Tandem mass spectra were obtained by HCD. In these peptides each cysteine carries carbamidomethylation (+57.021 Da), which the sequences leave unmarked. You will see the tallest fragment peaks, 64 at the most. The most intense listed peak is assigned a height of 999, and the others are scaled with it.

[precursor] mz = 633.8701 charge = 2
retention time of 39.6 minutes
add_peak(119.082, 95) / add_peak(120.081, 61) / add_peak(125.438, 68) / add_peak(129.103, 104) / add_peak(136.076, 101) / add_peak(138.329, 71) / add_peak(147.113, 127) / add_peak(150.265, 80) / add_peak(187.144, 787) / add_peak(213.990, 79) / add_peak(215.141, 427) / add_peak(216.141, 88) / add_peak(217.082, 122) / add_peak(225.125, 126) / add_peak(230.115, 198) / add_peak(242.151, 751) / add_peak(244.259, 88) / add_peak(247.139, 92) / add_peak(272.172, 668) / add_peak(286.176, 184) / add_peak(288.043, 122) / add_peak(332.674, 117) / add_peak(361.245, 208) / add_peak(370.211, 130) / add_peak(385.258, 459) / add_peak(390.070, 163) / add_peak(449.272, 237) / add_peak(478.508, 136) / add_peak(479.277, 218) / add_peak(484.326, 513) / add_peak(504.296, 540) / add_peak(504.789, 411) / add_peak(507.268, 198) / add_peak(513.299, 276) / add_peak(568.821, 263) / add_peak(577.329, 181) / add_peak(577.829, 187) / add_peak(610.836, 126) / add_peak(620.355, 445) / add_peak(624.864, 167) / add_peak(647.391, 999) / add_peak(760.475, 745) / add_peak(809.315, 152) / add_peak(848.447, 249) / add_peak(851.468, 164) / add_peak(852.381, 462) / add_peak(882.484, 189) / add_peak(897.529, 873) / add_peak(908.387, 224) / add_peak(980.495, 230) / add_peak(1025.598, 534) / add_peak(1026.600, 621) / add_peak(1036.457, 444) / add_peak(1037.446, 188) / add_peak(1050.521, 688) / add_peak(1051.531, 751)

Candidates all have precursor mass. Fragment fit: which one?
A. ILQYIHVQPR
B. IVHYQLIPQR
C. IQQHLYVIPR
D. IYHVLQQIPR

Chosen: C (IQQHLYVIPR). b and y ions matched: 2 for A, 1 for B, 15 for C and 4 for D.

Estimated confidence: 99%
Assignments: imm(Y) at 136.076; b2-NH3 at 225.125; b2 at 242.151; y2 at 272.172; b3 at 370.211; y3 at 385.258; y7++ at 449.272; a4 at 479.277; y4 at 484.326; y8-NH3++ at 504.789; b4 at 507.268; y8++ at 513.299; y9-NH3++ at 568.821; y9++ at 577.329; y9++ isotope at 577.829; b5 at 620.355; p-H2O++ at 624.864; y5 at 647.391; y6 at 760.475; b7 at 882.484; y7 at 897.529; y8 at 1025.598; y8 isotope at 1026.600